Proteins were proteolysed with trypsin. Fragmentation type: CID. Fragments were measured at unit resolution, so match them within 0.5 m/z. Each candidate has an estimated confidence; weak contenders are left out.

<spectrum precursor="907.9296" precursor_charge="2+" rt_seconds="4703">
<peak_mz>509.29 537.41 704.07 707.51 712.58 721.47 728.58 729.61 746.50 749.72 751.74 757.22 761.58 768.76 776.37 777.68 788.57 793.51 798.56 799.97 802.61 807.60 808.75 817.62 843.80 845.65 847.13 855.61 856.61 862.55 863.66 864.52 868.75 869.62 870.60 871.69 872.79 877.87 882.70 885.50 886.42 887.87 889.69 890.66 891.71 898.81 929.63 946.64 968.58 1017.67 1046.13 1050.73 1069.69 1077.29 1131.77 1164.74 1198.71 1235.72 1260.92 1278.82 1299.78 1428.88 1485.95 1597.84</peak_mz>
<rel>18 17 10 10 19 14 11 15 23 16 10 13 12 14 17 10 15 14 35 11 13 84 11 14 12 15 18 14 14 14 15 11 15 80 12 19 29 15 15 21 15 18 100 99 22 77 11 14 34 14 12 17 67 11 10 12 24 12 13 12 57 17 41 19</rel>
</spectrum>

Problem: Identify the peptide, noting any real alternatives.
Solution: SNKGETETVANFFGDAK
Reliability: 99%

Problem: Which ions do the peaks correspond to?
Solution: y5 537.41 | y7 798.56 | y8 869.62 | y9 968.58 | y10 1069.69 | y11 1198.71 | y12 1299.78 | y13 1428.88 | y14 1485.95 | y15²⁺ 807.60 | b7 746.50 | b9 946.64 | b10 1017.67 | b11 1131.77 | b12 1278.82 | b15 1597.84 | b9-NH3 929.63 | p-H2O²⁺ 898.81 | y8 iso1 870.60

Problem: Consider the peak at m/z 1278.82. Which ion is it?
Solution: The peak at m/z 1278.82 is b12: the first 12 residues (SNKGETETVANF), charge 1+.

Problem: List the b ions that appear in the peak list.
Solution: b7, b9, b10, b11, b12 and b15.